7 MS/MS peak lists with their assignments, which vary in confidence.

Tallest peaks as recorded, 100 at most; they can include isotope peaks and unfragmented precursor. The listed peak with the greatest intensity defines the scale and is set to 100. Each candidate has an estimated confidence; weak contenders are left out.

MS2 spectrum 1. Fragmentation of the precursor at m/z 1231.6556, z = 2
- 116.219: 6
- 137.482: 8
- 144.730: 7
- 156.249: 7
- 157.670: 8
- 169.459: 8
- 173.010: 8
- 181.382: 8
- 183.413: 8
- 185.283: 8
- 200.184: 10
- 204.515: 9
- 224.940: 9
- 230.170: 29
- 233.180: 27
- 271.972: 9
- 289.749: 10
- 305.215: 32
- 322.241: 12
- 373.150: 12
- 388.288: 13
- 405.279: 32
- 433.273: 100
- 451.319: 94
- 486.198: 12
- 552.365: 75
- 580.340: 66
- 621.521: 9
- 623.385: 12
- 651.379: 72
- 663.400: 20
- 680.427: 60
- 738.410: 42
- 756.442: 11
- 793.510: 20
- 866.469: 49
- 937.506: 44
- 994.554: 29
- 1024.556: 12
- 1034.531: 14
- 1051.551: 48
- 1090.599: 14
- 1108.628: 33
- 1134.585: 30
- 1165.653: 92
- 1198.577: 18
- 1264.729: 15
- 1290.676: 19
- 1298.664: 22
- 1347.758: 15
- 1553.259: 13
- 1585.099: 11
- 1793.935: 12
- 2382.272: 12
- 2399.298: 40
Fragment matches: 451.319 (y1 +K[TMTpro]), 552.365 (y2 +T), 680.427 (y3 +Q), 793.510 (y4 +I), 1108.628 (y6 +PW[Dioxidation]), 1165.653 (y7 +G), 1264.729 (y8 +V), 433.273 (b1 +[TMTpro]-Q), 580.340 (b2 +F), 651.379 (b3 +A), 738.410 (b4 +S), 866.469 (b5 +Q), 937.506 (b6 +A), 1051.551 (b7 +N), 1198.577 (b8 +M[Oxidation]), 663.400 (y3-NH3), 994.554 (y5-NH3), 1347.758 (y9-CH4SO), 1034.531 (b7-NH3), 1134.585 (b8-CH4SO), 1290.676 (b10-CH4SO), 405.279 (a1), 623.385 (a3), 373.150 (GPW[Dioxidation] internal), 305.215 (intact tag)
Rank 1: [TMTpro]-QFASQANM[Oxidation]VGPW[Dioxidation]IQTK[TMTpro]
Confidence: 0.90
Other possibilities: none
Modifications: a TMTpro tag on the N-terminus, oxidation on M8, dioxidation on W12 and a TMTpro tag on K16 | Formula: C97[13C]14H174N24[15N]4O32S | Precursor error: +1.9 ppm | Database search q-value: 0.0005 | Protein's organism: Mus musculus

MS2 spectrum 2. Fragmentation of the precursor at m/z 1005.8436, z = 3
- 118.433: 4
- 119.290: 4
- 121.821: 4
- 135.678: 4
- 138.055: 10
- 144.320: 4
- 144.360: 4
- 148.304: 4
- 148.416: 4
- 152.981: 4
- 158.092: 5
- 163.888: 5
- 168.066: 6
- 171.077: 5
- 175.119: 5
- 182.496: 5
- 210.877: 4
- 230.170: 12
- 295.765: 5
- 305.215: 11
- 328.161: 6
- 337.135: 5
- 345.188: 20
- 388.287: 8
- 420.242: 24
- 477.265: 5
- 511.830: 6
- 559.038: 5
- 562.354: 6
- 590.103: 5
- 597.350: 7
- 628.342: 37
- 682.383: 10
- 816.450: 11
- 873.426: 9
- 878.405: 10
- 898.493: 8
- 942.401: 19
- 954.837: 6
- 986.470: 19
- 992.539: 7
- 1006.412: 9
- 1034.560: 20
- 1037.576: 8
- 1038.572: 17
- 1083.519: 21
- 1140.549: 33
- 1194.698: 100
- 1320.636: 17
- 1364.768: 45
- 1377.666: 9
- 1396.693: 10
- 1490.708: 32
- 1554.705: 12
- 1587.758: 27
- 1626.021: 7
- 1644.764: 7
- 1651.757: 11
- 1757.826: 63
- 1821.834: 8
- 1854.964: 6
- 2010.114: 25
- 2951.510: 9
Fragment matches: 175.119 (y1 +R), 345.188 (y3 +P[Oxidation]G), 628.342 (y6 +P[Oxidation]GL), 873.426 (y9 +GGM), 986.470 (y10 +P[Oxidation]), 1083.519 (y11 +P), 1140.549 (y12 +G), 1554.705 (y16), 1651.757 (y17 +P), 1821.834 (y19 +P[Oxidation]G), 420.242 (b1 +[TMTpro]-D), 477.265 (b2 +G), 511.830 (b4 2+ +IK[TMTpro]), 1194.698 (b6 +GD), 1364.768 (b8 +P[Oxidation]G), 816.450 (b11 2+ +PP[Oxidation]G), 158.092 (y1-NH3), 328.161 (y3-NH3), 1320.636 (y14-CH4SO), 1377.666 (y15-CH4SO), 1490.708 (y16-CH4SO), 1587.758 (y17-CH4SO), 1757.826 (y19-CH4SO), 562.354 (a3), 171.077 (P[Oxidation]G internal), 305.215 (intact tag)
Rank 1: [TMTpro]-DGIK[TMTpro]GDP[Oxidation]GPP[Oxidation]GPM[Oxidation]GPP[Oxidation]GGMP[Oxidation]GLP[Oxidation]GR
Confidence: 0.60
Other possibilities: [TMTpro]-DGIK[TMTpro]GDP[Oxidation]GPP[Oxidation]GP[Oxidation]MGPP[Oxidation]GGMP[Oxidation]GLP[Oxidation]GR (prob. 0.15)

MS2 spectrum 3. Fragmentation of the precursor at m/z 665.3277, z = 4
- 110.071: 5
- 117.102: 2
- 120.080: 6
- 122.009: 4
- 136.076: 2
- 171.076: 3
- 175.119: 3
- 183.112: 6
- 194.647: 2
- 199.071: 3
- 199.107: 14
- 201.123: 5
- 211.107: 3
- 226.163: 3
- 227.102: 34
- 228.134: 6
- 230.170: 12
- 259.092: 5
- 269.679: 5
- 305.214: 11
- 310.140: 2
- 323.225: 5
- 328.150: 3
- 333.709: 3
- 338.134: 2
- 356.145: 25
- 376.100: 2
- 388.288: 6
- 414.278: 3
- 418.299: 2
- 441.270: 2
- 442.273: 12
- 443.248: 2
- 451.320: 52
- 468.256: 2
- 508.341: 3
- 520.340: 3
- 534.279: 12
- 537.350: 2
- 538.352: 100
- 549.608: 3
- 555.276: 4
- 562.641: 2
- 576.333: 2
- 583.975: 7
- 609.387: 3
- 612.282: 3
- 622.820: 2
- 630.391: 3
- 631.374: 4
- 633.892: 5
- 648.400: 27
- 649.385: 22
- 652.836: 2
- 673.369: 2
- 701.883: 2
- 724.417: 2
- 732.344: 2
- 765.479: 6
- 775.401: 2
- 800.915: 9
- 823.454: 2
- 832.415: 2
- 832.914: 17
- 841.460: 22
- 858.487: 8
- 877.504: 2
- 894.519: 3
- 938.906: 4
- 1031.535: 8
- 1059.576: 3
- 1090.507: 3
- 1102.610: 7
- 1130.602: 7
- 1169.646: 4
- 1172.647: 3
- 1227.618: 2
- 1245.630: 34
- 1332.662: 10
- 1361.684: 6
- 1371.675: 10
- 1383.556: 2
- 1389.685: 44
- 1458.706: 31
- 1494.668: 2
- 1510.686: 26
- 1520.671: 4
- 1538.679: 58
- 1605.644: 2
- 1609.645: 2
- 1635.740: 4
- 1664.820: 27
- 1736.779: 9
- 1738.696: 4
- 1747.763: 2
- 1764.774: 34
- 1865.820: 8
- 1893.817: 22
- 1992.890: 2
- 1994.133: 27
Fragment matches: 451.320 (y1 +K[+304.2071]), 226.163 (y1 2+), 538.352 (y2 +S), 269.679 (y2 2+), 333.709 (y3 2+ +Q), 765.479 (y4 +V), 894.519 (y5 +E), 442.273 (b1 +[+304.2071]-H), 841.460 (b4 +RQD), 1031.535 (b5 +W[+3.9949]), 1130.602 (b6 +V), 1245.630 (b7 +D), 1332.662 (b8 +S), 1389.685 (b9 +G), 1538.679 (b10 +C[+45.9877]), 1635.740 (b11 +P), 1764.774 (b12 +E), 1893.817 (b13 +E), 1992.890 (b14 +V), 520.340 (y2-H2O), 648.400 (y3-H2O), 649.385 (y3-NH3), 1102.610 (y7-H2O), 1510.686 (y11-H2O), 823.454 (b4-H2O), 1227.618 (b7-H2O), 1371.675 (b9-H2O), 1520.671 (b10-H2O), 1747.763 (b12-NH3), 938.906 (b13-NH3 2+), 414.278 (a1), 1361.684 (a9), 1736.779 (a12), 1865.820 (a13), 199.107 (PE-CO internal), 227.102 (PE internal), 228.134 (VQ internal), 259.092 (EE internal), 338.134 (PEE-H2O internal), 356.145 (PEE internal), 376.100 (C[+45.9877]PE internal), 110.071 (imm. H), 305.214 (intact tag)
Rank 1: [+304.2071]-HRQDW[+3.9949]VDSGC[+45.9877]PEEVQSK[+304.2071]
Confidence: 0.40
Other possibilities: none

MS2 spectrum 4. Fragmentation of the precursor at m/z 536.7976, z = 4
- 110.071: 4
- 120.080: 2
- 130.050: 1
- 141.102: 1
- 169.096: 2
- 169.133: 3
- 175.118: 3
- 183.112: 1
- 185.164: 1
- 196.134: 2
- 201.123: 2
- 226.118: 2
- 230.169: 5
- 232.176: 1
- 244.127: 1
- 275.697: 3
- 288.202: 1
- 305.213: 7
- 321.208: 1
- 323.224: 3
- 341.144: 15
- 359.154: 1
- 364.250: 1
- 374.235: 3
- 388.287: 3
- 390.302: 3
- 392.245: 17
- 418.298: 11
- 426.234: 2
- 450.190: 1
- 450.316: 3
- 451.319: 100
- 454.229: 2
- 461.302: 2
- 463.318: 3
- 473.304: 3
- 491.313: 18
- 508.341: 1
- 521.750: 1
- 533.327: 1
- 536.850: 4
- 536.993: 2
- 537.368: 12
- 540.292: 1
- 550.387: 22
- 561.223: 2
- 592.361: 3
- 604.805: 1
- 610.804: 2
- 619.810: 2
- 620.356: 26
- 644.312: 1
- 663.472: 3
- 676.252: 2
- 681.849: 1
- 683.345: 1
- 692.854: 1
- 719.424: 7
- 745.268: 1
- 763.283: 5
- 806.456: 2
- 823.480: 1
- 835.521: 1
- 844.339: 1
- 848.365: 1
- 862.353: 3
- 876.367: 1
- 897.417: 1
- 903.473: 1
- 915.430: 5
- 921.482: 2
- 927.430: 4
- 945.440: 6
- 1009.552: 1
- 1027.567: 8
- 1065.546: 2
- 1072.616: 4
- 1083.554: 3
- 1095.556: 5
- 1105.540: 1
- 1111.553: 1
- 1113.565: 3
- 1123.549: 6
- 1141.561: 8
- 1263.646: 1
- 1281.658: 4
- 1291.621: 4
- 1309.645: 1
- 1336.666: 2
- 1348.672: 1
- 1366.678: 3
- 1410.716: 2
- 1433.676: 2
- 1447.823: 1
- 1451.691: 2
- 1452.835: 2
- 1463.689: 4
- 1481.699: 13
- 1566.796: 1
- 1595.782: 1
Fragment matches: no ion series assigned
Rank 1: none found

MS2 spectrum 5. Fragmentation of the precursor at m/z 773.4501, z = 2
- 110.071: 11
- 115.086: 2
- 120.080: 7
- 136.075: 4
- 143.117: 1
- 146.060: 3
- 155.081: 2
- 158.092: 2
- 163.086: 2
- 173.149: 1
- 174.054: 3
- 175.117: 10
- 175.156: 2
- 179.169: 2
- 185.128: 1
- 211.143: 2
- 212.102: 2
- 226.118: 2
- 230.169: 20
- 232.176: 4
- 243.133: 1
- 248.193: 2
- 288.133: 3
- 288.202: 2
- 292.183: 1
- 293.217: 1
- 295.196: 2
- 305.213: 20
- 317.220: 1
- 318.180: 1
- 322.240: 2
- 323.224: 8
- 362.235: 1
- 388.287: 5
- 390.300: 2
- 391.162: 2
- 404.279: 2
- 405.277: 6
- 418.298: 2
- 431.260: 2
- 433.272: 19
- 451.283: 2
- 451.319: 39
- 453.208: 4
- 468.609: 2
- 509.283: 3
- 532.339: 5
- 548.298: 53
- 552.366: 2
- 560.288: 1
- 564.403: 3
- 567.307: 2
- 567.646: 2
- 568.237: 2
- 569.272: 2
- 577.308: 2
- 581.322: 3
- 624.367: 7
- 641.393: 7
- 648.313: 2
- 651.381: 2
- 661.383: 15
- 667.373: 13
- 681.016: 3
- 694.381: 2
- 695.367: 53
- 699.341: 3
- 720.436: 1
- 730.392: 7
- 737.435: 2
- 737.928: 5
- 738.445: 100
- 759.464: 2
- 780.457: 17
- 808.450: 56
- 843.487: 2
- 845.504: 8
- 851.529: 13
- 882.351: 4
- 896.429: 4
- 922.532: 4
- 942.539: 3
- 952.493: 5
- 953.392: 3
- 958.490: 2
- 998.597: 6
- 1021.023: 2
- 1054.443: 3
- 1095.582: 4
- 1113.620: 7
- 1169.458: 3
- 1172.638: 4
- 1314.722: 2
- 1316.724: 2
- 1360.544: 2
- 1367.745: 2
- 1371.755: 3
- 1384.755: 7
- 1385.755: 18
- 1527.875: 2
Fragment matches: 451.319 (y1 +K[TMTpro]), 641.393 (y2 +W[Trp->Kynurenin]), 738.445 (y3 +P), 851.529 (y4 +L), 998.597 (y5 +F), 1113.620 (y6 +D), 433.272 (b1 +[TMTpro]-Q), 548.298 (b2 +D), 695.367 (b3 +F), 808.450 (b4 +L), 1095.582 (b6 +PW[Trp->Kynurenin]), 624.367 (y2-NH3), 720.436 (y3-H2O), 405.277 (a1), 667.373 (a3), 780.457 (a4), 211.143 (LP internal), 288.133 (PW[Trp->Kynurenin] internal), 120.080 (imm. F), 305.213 (intact tag)
Rank 1: [TMTpro]-QDFLPW[Trp->Kynurenin]K[TMTpro]
Confidence: 0.90
Other possibilities: none
Modifications: a TMTpro tag on the N-terminus, oxidation to kynurenine on W6 and a TMTpro tag on K7 | Formula: C61[13C]14H114N12[15N]4O18 | Precursor error: +0.5 ppm | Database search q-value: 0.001

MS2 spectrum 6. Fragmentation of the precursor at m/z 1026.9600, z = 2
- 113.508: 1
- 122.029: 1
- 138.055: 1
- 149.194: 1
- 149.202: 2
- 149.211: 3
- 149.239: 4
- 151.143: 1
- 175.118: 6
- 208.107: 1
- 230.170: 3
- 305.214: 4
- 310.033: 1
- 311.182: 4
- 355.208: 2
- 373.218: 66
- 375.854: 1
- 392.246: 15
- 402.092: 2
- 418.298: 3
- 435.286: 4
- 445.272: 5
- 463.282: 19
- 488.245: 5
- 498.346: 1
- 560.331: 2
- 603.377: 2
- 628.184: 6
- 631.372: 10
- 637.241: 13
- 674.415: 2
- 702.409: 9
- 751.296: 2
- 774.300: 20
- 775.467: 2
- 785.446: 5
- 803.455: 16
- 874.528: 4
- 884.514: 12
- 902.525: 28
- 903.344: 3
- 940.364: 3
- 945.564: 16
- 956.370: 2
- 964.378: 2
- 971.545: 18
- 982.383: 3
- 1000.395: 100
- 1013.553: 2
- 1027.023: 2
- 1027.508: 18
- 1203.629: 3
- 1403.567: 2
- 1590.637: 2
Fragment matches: 175.118 (y1 +R), 373.218 (y3 +PT), 488.245 (y4 +D), 637.241 (y5 +C[+45.9877]), 774.300 (y6 +H), 903.344 (y7 +E), 1000.395 (y8 +P), 392.246 (b1 +[+304.2071]-S), 463.282 (b2 +A), 560.331 (b3 +P), 631.372 (b4 +A), 702.409 (b5 +A), 803.455 (b6 +T), 902.525 (b7 +V), 355.208 (y3-H2O), 982.383 (y8-H2O), 445.272 (b2-H2O), 785.446 (b6-H2O), 884.514 (b7-H2O), 435.286 (a2), 603.377 (a4), 674.415 (a5), 775.467 (a6), 874.528 (a7), 402.092 (HC[+45.9877]D internal), 628.184 (PEHC[+45.9877]D internal), 305.214 (intact tag)
Rank 1: [+304.2071]-SAPAATVC[+45.9877]PEHC[+45.9877]DPTR selected as M+2
Confidence: 0.90
Other possibilities: none
Protein's organism: Mus musculus

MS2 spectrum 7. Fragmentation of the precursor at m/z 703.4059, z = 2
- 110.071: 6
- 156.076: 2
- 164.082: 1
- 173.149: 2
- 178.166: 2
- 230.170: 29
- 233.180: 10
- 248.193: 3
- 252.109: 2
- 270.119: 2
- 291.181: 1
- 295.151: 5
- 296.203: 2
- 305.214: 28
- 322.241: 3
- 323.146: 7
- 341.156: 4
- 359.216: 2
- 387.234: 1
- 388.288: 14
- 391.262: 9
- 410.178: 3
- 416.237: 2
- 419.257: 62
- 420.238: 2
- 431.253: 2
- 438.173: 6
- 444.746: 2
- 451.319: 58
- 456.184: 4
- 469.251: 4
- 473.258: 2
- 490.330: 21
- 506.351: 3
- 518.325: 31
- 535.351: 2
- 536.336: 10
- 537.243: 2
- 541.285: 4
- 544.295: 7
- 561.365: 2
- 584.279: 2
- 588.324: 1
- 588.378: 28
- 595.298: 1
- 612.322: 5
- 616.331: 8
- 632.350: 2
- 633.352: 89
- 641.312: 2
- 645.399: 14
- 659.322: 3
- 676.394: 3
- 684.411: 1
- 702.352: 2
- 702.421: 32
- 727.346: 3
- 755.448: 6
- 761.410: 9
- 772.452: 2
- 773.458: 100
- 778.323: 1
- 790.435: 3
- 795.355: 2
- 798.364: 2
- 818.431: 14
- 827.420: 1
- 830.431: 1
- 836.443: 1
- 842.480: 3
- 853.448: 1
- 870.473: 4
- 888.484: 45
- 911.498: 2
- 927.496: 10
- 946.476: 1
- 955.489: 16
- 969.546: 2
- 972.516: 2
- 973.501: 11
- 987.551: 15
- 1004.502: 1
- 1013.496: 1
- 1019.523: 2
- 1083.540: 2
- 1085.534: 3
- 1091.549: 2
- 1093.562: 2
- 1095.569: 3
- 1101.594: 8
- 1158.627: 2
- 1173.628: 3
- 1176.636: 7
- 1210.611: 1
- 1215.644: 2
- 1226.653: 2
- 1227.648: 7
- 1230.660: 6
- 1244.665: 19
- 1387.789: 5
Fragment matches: 451.319 (y1 +K[TMTpro]), 588.378 (y2 +H), 645.399 (y3 +G), 773.458 (y5 +AG), 387.234 (y5 2+), 888.484 (y6 +N[Deamidated]), 444.746 (y6 2+), 987.551 (y7 +V), 419.257 (b1 +[TMTpro]-N), 518.325 (b2 +V), 633.352 (b3 +N[Deamidated]), 761.410 (b5 +AG), 818.431 (b6 +G), 955.489 (b7 +H), 684.411 (y4-H2O), 616.331 (b3-NH3), 391.262 (a1), 490.330 (a2), 790.435 (a6), 927.496 (a7), 252.109 (GGH internal), 323.146 (AGGH internal), 110.071 (imm. H), 305.214 (intact tag)
Rank 1: [TMTpro]-NVN[Deamidated]AGGHK[TMTpro]
Confidence: 0.99
Other possibilities: none
Modifications: a TMTpro tag on the N-terminus, deamidation on N3 and a TMTpro tag on K8 | Formula: C48[13C]14H102N14[15N]4O18 | Precursor error: +0.1 ppm | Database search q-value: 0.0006 | Protein's organism: Mus musculus

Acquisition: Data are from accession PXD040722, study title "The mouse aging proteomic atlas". Taxonomy: Mus musculus. The digestion used trypsin. Instrument used: Orbitrap Fusion Lumos.